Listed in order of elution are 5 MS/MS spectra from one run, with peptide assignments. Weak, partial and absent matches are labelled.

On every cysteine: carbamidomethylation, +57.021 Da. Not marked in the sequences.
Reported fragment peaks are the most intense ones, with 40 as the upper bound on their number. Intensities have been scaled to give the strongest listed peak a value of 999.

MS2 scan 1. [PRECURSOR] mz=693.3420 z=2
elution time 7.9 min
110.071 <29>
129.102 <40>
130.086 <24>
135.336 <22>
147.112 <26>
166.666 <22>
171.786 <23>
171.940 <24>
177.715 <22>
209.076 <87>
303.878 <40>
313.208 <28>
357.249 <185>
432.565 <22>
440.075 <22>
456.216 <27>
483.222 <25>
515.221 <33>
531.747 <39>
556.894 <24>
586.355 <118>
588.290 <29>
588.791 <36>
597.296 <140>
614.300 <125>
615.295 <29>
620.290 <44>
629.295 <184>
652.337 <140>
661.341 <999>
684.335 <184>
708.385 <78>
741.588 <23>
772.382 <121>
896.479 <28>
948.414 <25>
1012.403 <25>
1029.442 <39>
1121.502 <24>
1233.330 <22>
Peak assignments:
* 147.112 = y1
* 357.249 = y3
* 772.382 = y6
* 615.295 = y10^2
* 313.208 = b2
* 614.300 = b5
* 1029.442 = b8
* 515.221 = b8^2
* 620.290 = b10^2
* 129.102 = y1-H2O
* 130.086 = y1-NH3
* 708.385 = y6-CH4SO
* 1012.403 = b8-NH3
* 661.341 = precursor-CH4SO^2
* 684.335 = precursor-H2O^2
* 110.071 = immonium H
Top hit: RRGEDM(+15.99)MHPLK
Chance of being right: 55%
Could also be: RRGEDMM(+15.99)HPLK (40%)
The fragments leave the site open.
Protein match: DnaJ homolog subfamily A member 2 (DNAJA2, O60884)
Neutral mass: 1384.669 Da

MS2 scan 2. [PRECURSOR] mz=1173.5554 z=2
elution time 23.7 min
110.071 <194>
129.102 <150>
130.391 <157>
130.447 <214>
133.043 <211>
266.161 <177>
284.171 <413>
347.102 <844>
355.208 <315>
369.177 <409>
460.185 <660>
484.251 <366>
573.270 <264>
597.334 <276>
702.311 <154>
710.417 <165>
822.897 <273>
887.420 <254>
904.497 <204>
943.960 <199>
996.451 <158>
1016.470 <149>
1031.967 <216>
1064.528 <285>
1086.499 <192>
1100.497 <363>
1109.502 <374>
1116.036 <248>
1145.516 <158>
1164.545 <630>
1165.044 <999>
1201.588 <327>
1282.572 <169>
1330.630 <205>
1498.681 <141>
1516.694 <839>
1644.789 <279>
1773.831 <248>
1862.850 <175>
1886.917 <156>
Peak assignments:
* 284.171 = y2
* 355.208 = y3
* 484.251 = y4
* 597.334 = y5
* 710.417 = y6
* 904.497 = y8
* 1064.528 = y9
* 1201.588 = y10
* 1330.630 = y11
* 1516.694 = y13
* 1644.789 = y14
* 822.897 = y14^2
* 1773.831 = y15
* 1886.917 = y16
* 943.960 = y16^2
* 1116.036 = y19^2
* 347.102 = b3
* 460.185 = b4
* 573.270 = b5
* 702.311 = b6
* 887.420 = b8
* 1016.470 = b9
* 1145.516 = b10
* 1282.572 = b11
* 1862.850 = b16
* 996.451 = b17^2
* 1031.967 = b18^2
* 1100.497 = b19^2
* 129.102 = y1-H2O
* 266.161 = y2-H2O
* 1498.681 = y13-H2O
* 1164.545 = precursor-H2O^2
* 1165.044 = precursor-NH3^2
* 110.071 = immonium H
* 133.043 = immonium C(cam)
Top hit: DACIIEKGEEHCGHLIEAHK
Chance of being right: 99%
Modifications: only the fixed ones
Formula: C98H156N30O33S2
Precursor error: +3.0 ppm
Explained intensity: 89%
Protein match: Cytochrome c oxidase copper chaperone (COX17, Q14061)
Neutral mass: 2345.096 Da

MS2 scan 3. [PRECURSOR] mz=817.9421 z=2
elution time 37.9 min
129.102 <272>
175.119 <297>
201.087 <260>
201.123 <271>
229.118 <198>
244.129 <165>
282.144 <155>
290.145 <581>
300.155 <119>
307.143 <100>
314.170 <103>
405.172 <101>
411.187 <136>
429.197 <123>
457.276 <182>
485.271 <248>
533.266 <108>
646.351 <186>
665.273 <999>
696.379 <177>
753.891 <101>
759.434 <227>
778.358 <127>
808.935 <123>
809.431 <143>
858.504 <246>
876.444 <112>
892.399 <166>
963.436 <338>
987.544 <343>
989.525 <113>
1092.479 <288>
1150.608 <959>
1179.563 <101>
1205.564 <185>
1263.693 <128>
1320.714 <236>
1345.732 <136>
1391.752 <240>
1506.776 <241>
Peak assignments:
* 175.119 = y1
* 290.145 = y2
* 405.172 = y3
* 533.266 = y4
* 646.351 = y5
* 759.434 = y6
* 858.504 = y7
* 987.544 = y8
* 1150.608 = y9
* 1263.693 = y10
* 1320.714 = y11
* 1391.752 = y12
* 696.379 = y12^2
* 1506.776 = y13
* 753.891 = y13^2
* 244.129 = b2
* 485.271 = b5
* 876.444 = b8
* 989.525 = b9
* 1345.732 = b12
* 457.276 = a5
* 808.935 = precursor-H2O^2
* 809.431 = precursor-NH3^2
* 201.123 = internal-EV-CO
* 229.118 = internal-EV
Top hit: KDAGIYEVILKDDR
Chance of being right: 99%
Modifications: none
Formula: C72H119N19O24
Precursor error: +1.3 ppm
Explained intensity: 63%
Protein match: Myomesin-1 (MYOM1, P52179)
Neutral mass: 1633.870 Da

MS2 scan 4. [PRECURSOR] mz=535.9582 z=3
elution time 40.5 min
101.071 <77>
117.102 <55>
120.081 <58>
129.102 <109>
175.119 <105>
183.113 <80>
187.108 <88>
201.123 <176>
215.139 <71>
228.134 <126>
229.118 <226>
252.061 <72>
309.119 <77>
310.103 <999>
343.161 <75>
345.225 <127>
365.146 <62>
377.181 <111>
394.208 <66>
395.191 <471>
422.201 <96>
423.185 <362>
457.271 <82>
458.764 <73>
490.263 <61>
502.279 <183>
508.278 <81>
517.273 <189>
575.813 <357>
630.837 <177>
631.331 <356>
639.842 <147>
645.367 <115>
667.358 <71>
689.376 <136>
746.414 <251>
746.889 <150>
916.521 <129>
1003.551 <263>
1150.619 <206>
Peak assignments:
* 175.119 = y1
* 345.225 = y3
* 517.273 = y5
* 645.367 = y6
* 746.414 = y7
* 916.521 = y9
* 458.764 = y9^2
* 1003.551 = y10
* 502.279 = y10^2
* 1150.619 = y11
* 575.813 = y11^2
* 639.842 = y12^2
* 689.376 = y13^2
* 746.889 = y14^2
* 229.118 = b2
* 630.837 = y12-H2O^2
* 201.123 = a2
* 215.139 = internal-LT
* 228.134 = internal-VQ
* 343.161 = internal-DVQ
* 101.071 = immonium Q
* 120.081 = immonium F
Top hit: LDVQFSGLTKGDAVR
Chance of being right: 99%
Modifications: none
Formula: C70H116N20O23
Precursor error: +0.3 ppm
Explained intensity: 51%
Protein match: Filamin-A (FLNA, P21333)
Neutral mass: 1604.853 Da

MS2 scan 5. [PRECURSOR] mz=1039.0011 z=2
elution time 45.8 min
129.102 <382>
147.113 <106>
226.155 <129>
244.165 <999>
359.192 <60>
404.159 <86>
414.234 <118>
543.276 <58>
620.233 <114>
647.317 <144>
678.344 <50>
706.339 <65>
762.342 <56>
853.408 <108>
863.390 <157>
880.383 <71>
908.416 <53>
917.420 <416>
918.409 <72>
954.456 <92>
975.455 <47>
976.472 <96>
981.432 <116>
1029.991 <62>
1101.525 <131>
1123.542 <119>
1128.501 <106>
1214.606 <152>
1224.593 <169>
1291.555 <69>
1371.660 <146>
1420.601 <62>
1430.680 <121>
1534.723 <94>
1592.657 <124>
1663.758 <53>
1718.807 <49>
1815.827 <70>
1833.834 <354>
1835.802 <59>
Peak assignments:
* 147.113 = y1
* 244.165 = y2
* 359.192 = y3
* 647.317 = y5
* 762.342 = y6
* 863.390 = y7
* 976.472 = y8
* 1123.542 = y9
* 1224.593 = y10
* 1371.660 = y11
* 1534.723 = y12
* 1663.758 = y13
* 1835.802 = y15
* 918.409 = y15^2
* 414.234 = b4
* 543.276 = b5
* 706.339 = b6
* 853.408 = b7
* 954.456 = b8
* 1101.525 = b9
* 1214.606 = b10
* 1430.680 = b12
* 1718.807 = b14
* 1833.834 = b15
* 917.420 = b15^2
* 129.102 = y1-H2O
* 226.155 = y2-H2O
* 1815.827 = b15-H2O
* 908.416 = b15-H2O^2
* 678.344 = a6
* 1029.991 = precursor-H2O^2
* 404.159 = internal-DCK
Top hit: KIGDEYFTFITDCKDPK
Chance of being right: 99%
Modifications: only the fixed ones
Formula: C94H141N21O30S
Precursor error: +0.1 ppm
Explained intensity: 87%
Protein match: T-complex protein 1 subunit gamma (CCT3, P49368)
Neutral mass: 2075.988 Da

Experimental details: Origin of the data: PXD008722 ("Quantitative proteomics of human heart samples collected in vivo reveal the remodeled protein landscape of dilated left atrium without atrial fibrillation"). The sample comes from Homo sapiens. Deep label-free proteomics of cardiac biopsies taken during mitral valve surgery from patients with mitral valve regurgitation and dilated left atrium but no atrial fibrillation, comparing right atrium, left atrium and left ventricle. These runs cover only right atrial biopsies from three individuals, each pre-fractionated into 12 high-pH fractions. Tissue homogenized, TCA precipitated, reduced/alkylated, Lys-C/trypsin in-solution digest, C18 SepPak desalting, high-pH reversed-phase prefractionation into 12 fractions; nano-LC C18 1 h gradient, Q Exactive HF, positive ESI, data-dependent Top12 HCD. Recorded for this sample: material: right atrium biopsy; clinical group: mitral valve regurgitation; fraction: 10. Digestion of the proteins employed trypsin. The experiment used HCD for fragmentation.